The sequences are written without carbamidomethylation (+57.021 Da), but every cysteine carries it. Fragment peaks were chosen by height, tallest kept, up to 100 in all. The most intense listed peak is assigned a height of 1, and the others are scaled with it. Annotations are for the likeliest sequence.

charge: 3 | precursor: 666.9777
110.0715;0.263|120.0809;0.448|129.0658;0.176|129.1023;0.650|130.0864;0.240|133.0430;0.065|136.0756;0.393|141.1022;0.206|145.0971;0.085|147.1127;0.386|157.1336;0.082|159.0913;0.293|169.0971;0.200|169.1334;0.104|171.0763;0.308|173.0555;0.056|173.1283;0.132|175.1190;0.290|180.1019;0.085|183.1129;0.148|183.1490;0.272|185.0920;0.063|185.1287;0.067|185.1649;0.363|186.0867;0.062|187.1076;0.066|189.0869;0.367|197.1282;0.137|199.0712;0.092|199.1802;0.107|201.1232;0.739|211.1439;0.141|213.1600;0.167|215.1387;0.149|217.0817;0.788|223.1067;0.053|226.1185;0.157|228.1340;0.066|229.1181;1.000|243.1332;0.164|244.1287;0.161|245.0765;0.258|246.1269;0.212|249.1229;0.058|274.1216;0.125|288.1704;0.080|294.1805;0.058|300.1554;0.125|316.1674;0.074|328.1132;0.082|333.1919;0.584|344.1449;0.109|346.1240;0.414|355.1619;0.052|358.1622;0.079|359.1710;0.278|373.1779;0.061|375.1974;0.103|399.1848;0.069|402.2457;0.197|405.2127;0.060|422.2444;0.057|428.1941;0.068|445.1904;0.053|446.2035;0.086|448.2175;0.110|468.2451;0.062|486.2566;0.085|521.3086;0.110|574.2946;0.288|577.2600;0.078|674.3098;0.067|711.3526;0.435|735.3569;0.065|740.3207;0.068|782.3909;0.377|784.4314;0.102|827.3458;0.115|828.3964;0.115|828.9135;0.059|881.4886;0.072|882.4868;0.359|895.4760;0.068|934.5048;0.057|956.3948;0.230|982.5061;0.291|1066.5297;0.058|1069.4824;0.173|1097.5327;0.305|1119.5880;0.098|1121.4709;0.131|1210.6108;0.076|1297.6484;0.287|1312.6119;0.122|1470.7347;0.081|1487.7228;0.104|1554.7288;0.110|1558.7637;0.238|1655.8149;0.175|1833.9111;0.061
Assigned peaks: y(1) +K = 147.1127; y(2) +W = 333.1919; y(3) +D = 448.2175; y(4) +E = 577.2600; y(5) +Y = 740.3207; y(7) +ES = 956.3948; y(8) +I = 1069.4824; y(10) +DK = 1312.6119; y(12) +LE = 1554.7288; b(2) +TD = 217.0817; b(3) +E = 346.1240; b(4) +V = 445.1904; y(1)-H2O = 129.1023; y(1)-NH3 = 130.0864; y(2)-NH3 = 316.1674; b(2)-H2O = 199.0712; b(3)-H2O = 328.1132; a(2) = 189.0869; internal DEV = 344.1449; internal LED = 358.1622; internal LEDK = 486.2566; immonium Y = 136.0756; immonium W = 159.0913
Hits:
#1 TDEVLEDKIESYEDWK (prob. 99%)
Molecular formula: C88H131N19O34
Calculated mass: 1997.9106 Da
Precursor error: +0.3 ppm
Matched intensity: 30%
Bond coverage: 11 of 15
Neutral mass: 1997.911 Da

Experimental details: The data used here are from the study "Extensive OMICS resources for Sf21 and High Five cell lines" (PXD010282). Species in the dataset: Spodoptera frugiperda and Trichoplusia ni. The sample: strain: Sf21; material: cells; extract: tryptic peptides, high pH reversed-phase prefractionated; method: MaxQuant Andromeda peak list, HCD FTMS. Protease used: trypsin. These are deconvoluted peaks, so an ion of higher charge, the precursor included, can appear at its 1+ m/z.